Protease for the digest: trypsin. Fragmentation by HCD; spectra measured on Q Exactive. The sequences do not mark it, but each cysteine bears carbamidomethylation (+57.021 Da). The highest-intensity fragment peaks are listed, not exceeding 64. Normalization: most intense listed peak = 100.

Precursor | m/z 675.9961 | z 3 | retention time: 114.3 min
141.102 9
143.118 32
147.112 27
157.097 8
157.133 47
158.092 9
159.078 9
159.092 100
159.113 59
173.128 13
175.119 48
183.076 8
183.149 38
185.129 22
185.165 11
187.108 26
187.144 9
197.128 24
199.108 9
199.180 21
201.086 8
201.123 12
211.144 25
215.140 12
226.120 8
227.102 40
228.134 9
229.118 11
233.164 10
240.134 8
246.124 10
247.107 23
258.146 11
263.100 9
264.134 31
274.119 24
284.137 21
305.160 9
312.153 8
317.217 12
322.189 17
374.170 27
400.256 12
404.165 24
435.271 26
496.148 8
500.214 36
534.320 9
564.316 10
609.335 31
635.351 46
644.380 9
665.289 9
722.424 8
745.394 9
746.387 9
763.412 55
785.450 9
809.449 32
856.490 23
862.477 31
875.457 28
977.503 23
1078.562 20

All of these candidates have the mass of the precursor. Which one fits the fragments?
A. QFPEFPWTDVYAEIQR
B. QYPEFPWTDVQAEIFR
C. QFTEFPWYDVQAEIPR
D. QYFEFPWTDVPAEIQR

Candidate B, QYPEFPWTDVQAEIFR.

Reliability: 99%
Matched peaks:
y1-NH3 158.092
imm(W) 159.092
y1 175.119
a2 264.134
b2-H2O 274.119
y2-NH3 305.160
y2 322.189
internal-PEF 374.170
y3 435.271
b4-H2O 500.214
y4 564.316
y5 635.351
b5 665.289
y6-H2O 745.394
y6-NH3 746.387
y6 763.412
y7 862.477
y8 977.503
y9 1078.562